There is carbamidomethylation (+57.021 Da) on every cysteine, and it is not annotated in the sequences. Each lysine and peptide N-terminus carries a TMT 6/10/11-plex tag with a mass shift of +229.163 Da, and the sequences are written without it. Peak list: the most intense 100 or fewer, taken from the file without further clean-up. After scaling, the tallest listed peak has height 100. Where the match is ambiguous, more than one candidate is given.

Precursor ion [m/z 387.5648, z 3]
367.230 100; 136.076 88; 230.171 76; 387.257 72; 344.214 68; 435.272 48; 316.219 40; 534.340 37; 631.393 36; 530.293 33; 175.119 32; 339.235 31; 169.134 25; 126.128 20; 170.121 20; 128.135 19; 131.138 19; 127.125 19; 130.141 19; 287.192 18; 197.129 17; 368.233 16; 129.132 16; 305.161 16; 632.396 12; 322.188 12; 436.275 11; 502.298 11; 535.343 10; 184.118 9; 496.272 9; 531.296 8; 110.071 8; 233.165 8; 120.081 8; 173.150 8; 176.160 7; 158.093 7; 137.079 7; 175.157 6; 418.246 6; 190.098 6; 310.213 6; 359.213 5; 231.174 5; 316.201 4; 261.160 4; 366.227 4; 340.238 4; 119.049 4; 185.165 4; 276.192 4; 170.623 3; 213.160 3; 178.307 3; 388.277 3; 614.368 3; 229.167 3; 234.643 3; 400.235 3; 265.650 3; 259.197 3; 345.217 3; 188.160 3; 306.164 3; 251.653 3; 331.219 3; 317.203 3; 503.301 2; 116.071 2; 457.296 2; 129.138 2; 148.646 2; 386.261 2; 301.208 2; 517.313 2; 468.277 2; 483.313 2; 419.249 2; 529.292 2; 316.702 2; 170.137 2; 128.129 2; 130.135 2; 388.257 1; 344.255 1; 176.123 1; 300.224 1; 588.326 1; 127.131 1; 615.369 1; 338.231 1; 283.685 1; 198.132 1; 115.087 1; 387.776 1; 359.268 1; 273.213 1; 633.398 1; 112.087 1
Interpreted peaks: 175.119 -> y1 | 322.188 -> y2 | 435.272 -> y3 | 534.340 -> y4 | 631.393 -> y5 | 316.201 -> y5(2+) | 367.230 -> b1 | 184.118 -> b1(2+) | 530.293 -> b2 | 265.650 -> b2(2+) | 158.093 -> y1-NH3 | 305.161 -> y2-NH3 | 418.246 -> y3-NH3 | 517.313 -> y4-NH3 | 614.368 -> y5-NH3 | 339.235 -> a1 | 502.298 -> a2 | 169.134 -> internal-PV-CO | 185.165 -> internal-VL-CO | 197.129 -> internal-PV | 213.160 -> internal-VL | 233.165 -> internal-LF-CO | 261.160 -> internal-LF | 310.213 -> internal-PVL | 110.071 -> imm(H) | 112.087 -> imm(R-NH3) | 120.081 -> imm(F) | 136.076 -> imm(Y) | 230.171 -> intact tag | 126.128 -> reporter ion | 127.125 -> reporter ion | 127.131 -> reporter ion | 128.129 -> reporter ion | 128.135 -> reporter ion | 129.132 -> reporter ion | 129.138 -> reporter ion | 130.135 -> reporter ion | 130.141 -> reporter ion | 131.138 -> reporter ion | 137.079 -> imm(Y) iso1 | 170.137 -> internal-PV-CO iso1 | 176.123 -> y1 iso1 | 198.132 -> internal-PV iso1 | 231.174 -> intact tag iso1 | 306.164 -> y2-NH3 iso1 | 316.702 -> y5(2+) iso1 | 340.238 -> a1 iso1 | 368.233 -> b1 iso1 | 419.249 -> y3-NH3 iso1 | 436.275 -> y3 iso1 | 503.301 -> a2 iso1 | 531.296 -> b2 iso1 | 535.343 -> y4 iso1 | 615.369 -> y5-NH3 iso1 | 632.396 -> y5 iso1 | 633.398 -> y5 iso2
ID: HYPVLFR
Confidence in the match: 0.99
Close rivals: none
Chemical formula: C54[13C]4H86N13[15N]O11
Calculated monoisotopic mass: 1159.6705 Da
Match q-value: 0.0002
Residues the ladder does not order: none

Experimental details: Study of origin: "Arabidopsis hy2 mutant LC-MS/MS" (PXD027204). The sample material stems from Arabidopsis thaliana. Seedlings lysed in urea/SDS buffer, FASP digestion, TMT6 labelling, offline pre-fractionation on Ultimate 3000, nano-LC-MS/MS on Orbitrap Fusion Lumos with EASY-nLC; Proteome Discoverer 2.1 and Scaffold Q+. The sample: strain: Col-4; material: seedlings; genotype: wild type; medium: half-strength Murashige and Skoog, 1% sucrose, agar; fraction: 5. Enzyme used for proteolysis: trypsin. Data were collected with HCD fragmentation on Orbitrap Fusion Lumos.